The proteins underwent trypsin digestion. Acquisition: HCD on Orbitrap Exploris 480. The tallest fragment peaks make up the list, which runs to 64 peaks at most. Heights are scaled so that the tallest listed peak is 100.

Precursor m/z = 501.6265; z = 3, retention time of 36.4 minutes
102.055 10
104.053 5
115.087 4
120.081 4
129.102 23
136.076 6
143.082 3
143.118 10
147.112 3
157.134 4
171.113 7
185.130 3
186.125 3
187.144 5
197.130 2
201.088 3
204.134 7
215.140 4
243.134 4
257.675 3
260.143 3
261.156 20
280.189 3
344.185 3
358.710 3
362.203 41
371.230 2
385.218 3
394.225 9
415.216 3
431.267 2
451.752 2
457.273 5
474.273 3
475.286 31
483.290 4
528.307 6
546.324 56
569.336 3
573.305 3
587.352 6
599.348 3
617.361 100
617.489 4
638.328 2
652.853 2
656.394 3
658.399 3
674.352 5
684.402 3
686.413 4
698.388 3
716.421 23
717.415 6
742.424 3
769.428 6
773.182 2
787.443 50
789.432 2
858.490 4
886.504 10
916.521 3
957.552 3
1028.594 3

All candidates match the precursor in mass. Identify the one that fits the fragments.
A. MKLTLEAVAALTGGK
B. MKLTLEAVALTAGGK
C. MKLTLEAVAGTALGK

The peptide is MKLTLEAVAALTGGK (A).

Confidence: firm, 99%
Ion assignments: 102.055 immonium E; 104.053 immonium M; 115.087 AA-CO internal; 129.102 y_1-H2O+; 143.082 AA internal; 143.118 AV-CO internal; 147.112 y_1+; 157.134 AL-CO internal; 171.113 AV internal; 185.130 AL internal; 186.125 y_2-H2O+; 187.144 LT-CO internal; 197.130 LT-H2O internal; 201.088 EA internal; 204.134 y_2+; 215.140 LT internal; 243.134 LE internal; 260.143 b_2+; 261.156 y_3+; 358.710 b_6++; 362.203 y_4+; 385.218 b_7-H2O++; 394.225 b_7++; 415.216 TLEA internal; 457.273 y_5-H2O+; 474.273 b_4+; 475.286 y_5+; 528.307 y_6-H2O+; 546.324 y_6+; 587.352 b_5+; 599.348 y_7-H2O+; 617.361 y_7+; 686.413 y_14++; 698.388 b_6-H2O+; 716.421 y_8+; 769.428 b_7-H2O+; 787.443 b_7+; 886.504 b_8+; 916.521 y_10+; 957.552 b_9+; 1028.594 b_10+